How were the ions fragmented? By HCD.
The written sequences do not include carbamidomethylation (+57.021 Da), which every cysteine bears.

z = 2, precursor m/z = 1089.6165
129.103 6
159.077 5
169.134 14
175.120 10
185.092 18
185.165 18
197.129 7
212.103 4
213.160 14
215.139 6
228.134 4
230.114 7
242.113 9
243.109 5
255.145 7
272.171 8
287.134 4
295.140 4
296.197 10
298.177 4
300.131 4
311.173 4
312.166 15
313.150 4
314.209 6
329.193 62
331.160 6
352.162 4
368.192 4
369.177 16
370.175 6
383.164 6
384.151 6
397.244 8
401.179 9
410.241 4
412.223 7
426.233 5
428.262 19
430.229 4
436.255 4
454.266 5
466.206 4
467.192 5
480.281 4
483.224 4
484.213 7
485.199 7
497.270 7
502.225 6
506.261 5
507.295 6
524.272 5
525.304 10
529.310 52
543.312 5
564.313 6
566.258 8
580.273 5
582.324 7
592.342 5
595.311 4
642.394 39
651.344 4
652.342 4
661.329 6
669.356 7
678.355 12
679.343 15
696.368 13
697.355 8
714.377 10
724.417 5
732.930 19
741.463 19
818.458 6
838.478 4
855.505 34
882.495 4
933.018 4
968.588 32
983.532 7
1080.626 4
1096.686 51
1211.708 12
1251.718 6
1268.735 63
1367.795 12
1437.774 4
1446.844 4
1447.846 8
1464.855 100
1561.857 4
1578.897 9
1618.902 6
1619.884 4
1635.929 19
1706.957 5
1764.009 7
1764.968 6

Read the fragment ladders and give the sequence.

The precursor appears at m/z 1089.6165 with charge 2+; its neutral mass is 2177.218 Da.

y fragments, read from the C-terminus, starting with one water and one proton (19.018):
y1 175.120: +156.102 = R
y2 272.171: +97.051 = P
y3 329.193: +57.022 = G
y4 428.262: +99.069 = V
y5 529.310: +101.048 = T
y6 642.394: +113.084 = L/I
y7 741.463: +99.069 = V
y8 855.505: +114.042 = N
y9 968.588: +113.083 = L/I
y10 1096.686: +128.098 = K
y11 1211.708: +115.022 = D
y12 1268.735: +57.027 = G
y13 1367.795: +99.060 = V
y14 1464.855: +97.060 = P
y15 1578.897: +114.042 = N
y16 1635.929: +57.032 = G
y17 1706.957: +71.028 = A
From: last y ion; to: whole peptide (MH+); difference: 471.27 = residues not identified by this step

b ions read from the N-terminal end; the starting point is a proton (1.007):
b2 213.160: +212.153 = a gap, perhaps L/I + V
b3 314.209: +101.049 = T
b(n) 543.312: +229.103 = a gap, perhaps Q + T
b(n) 714.377: +171.065 = a gap, perhaps G + N
b(n) 1437.774: +723.397 = residues not identified by this step

b 314.209 plus y 1706.957 differs from the neutral mass plus two protons by 158.07 = a gap, perhaps A + S, or G + T

Partial sequence: (212.153 Da)T(158.07 Da)AGNPVGDKLNVLTVGPR. L stands for leucine or isoleucine, which have the same mass.

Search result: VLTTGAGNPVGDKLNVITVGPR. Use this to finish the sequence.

212.153 = VL (calculated 212.152)
158.07 = TG (calculated 158.069)
Calculated mass 2177.217 Da; observed 2177.218 Da.

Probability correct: 99%
Peak annotations:
159.077 → int(TG)
169.134 → int(PV-CO)
175.120 → y1
185.165 → a2
197.129 → int(PV)
212.103 → int(NP)
213.160 → b2
215.139 → int(LT)
228.134 → int(LN)
230.114 → int(TGA)
243.109 → int(AGN)
255.145 → y2-NH3
272.171 → y2
287.134 → int(TGAG)
296.197 → b3-H2O
300.131 → int(GAGN)
311.173 → int(NPV)
312.166 → y3-NH3
314.209 → b3
329.193 → y3
331.160 → int(TTGA)
368.192 → int(GNPV)
369.177 → int(PVGD)
397.244 → b4-H2O
428.262 → y4
454.266 → b5-H2O
497.270 → int(PVGDK)
525.304 → b6-H2O
529.310 → y5
543.312 → b6
582.324 → b7-H2O
642.394 → y6
696.368 → b8-H2O
697.355 → b8-NH3
714.377 → b8
724.417 → y14-NH3²⁺
732.930 → y14²⁺
741.463 → y7
818.458 → y16²⁺
838.478 → y8-NH3
855.505 → y8
882.495 → y18²⁺
933.018 → y19²⁺
968.588 → y9
983.532 → y20²⁺
1096.686 → y10
1211.708 → y11
1251.718 → y12-NH3
1268.735 → y12
1367.795 → y13
1437.774 → b15
1446.844 → y14-H2O
1464.855 → y14
1561.857 → y15-NH3
1578.897 → y15
1618.902 → y16-NH3
1635.929 → y16
1706.957 → y17